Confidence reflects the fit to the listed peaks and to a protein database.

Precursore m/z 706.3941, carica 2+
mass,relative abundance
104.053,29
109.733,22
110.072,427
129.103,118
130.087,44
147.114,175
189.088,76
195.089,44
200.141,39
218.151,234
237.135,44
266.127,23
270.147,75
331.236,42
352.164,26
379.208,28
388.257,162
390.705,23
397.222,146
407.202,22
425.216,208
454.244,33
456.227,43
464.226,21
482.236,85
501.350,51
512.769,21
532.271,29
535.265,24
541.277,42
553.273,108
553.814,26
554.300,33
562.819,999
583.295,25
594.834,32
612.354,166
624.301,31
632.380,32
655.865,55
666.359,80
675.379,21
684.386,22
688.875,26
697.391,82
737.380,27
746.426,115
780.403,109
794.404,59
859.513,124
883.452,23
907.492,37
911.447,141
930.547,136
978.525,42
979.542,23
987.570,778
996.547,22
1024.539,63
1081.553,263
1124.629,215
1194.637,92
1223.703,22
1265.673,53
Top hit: TSVHGAINMLGLAK
Reliability: 99%
Other possibilities: nothing close
Modified residues: none
Chemical formula: C61H106N18O18S
Error: +5.9 ppm
Explained intensity: 91%
Bonds covered: 13 of 13
Protein match: UDP-glucuronate decarboxylase (C3Y92_03565, A0A4P6HMN3)
Protein positions: 94-107
Order taken from the database: none
Peak annotations:
104.053 imm(M)
110.072 imm(H)
129.103 y1-H2O
130.087 y1-NH3
147.114 y1
189.088 b2
195.089 int(HG)
200.141 y2-H2O
218.151 y2
237.135 int(VH)
266.127 int(HGA)
270.147 b3-H2O
331.236 y3
379.208 int(HGAI)
388.257 y4
390.705 b8 2+
397.222 a4
407.202 b4-H2O
425.216 b4
454.244 a5
456.227 b9 2+
464.226 b5-H2O
482.236 b5
512.769 b10 2+
532.271 b11-H2O 2+
535.265 b6-H2O
541.277 b11 2+
553.273 b6
554.300 y11-NH3 2+
562.819 y11 2+
612.354 y12 2+
632.380 y6
655.865 y13 2+
666.359 b7
697.391 p-H2O 2+
746.426 y7
780.403 b8
859.513 y8
883.452 a9
911.447 b9
930.547 y9
987.570 y10
1081.553 b11
1124.629 y11
1194.637 b12
1223.703 y12
1265.673 b13

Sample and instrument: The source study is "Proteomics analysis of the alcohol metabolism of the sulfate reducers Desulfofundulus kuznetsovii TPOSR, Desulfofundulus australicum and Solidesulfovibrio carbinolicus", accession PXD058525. Sample details: material: cells; genotype: wild type; treatment: electron donor: methanol; dose: 20 mM; medium: sulfate basal medium with cobalt and vitamin B12; time: mid-exponential phase. Cleavage enzyme: trypsin. Measured on Orbitrap Exploris 480 (HCD).